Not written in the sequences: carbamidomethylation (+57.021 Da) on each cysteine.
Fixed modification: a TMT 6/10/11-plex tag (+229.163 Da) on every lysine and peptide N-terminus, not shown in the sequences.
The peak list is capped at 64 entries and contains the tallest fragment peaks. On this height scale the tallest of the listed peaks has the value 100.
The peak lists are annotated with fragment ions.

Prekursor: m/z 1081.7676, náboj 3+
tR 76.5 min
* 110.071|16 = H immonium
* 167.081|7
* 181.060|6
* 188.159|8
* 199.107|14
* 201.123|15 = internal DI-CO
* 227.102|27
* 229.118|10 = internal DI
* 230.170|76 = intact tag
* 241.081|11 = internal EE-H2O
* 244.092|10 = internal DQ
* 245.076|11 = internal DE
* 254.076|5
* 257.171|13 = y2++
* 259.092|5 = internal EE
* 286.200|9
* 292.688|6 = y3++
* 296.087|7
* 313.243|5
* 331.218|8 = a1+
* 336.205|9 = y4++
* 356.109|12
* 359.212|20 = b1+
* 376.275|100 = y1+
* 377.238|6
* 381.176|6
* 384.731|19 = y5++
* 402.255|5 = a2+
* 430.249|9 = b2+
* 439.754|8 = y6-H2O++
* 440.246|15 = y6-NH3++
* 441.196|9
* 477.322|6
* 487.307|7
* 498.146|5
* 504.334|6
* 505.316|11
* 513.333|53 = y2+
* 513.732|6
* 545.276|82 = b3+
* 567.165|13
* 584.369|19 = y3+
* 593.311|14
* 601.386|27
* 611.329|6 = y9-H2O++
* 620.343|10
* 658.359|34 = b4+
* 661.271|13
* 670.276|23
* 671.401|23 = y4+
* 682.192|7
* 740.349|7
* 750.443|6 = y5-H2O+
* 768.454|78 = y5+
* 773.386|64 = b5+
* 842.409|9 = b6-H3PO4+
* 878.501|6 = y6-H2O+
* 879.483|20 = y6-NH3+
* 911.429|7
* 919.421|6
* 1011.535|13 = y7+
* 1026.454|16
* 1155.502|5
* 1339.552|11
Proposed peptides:
1. EADIDS(ph)S(ph)DES(ph)DIEEDIDQPSAHK (prob. 85%)
Mods: phosphorylation on S6, phosphorylation on S7 and phosphorylation on S10
Precursor error: -1.9 ppm
Share of listed intensity explained: 71%
Bond coverage: 11 of 22
From protein: Cleavage and polyadenylation specificity factor subunit 2 (CPSF2, Q9P2I0)
Species: Homo sapiens

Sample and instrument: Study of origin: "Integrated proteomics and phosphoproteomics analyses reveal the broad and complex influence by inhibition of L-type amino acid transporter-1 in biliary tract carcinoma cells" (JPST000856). The sample originates from Homo sapiens. Recorded for this sample: strain: KKU-100; material: biliary tract cancer cells; extract: IMAC phosphopeptide enrichment. The protease used was trypsin. MS/MS acquired on Q Exactive.